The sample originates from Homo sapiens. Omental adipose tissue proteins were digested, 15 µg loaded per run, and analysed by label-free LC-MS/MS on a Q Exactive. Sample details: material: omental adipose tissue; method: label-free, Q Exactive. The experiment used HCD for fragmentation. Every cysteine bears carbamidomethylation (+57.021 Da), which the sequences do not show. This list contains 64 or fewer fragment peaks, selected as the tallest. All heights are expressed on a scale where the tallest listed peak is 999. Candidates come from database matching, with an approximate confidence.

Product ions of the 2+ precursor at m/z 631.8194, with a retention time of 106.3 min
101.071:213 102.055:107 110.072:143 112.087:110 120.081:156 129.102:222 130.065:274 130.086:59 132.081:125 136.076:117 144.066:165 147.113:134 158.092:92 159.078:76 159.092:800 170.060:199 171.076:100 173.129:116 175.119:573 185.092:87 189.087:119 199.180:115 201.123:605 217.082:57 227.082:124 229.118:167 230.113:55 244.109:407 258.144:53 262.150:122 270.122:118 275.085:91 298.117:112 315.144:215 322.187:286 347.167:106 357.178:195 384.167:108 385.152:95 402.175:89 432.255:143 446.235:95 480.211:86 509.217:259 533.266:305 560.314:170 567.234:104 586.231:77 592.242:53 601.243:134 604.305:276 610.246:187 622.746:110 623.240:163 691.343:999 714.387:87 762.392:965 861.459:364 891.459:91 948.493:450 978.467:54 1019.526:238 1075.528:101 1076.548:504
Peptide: WGASVAMQAVSR, 99%
Modified residues: none; Molecular formula: C54H87N17O16S; Calculated mass: 1261.6237 Da; Error: +0.4 ppm; Cleavages seen: 9 of 11; Protein: Perilipin-1 (PLIN1, O60240); Protein positions: 263-274; Measured neutral mass: 1261.624 Da; Order taken from the database: A6-M7, A9-V10
What each peak is: {"175.119": "y1+", "262.150": "y2+", "432.255": "y4+", "560.314": "y5+", "762.392": "y7+", "861.459": "y8+", "948.493": "y9+", "1019.526": "y10+", "1076.548": "y11+", "244.109": "b2+", "315.144": "b3+", "402.175": "b4+", "158.092": "y1-NH3+", "384.167": "b4-H2O+", "258.144": "internal-ASV", "101.071": "imm(Q)", "112.087": "imm(R-NH3)", "159.092": "imm(W)"}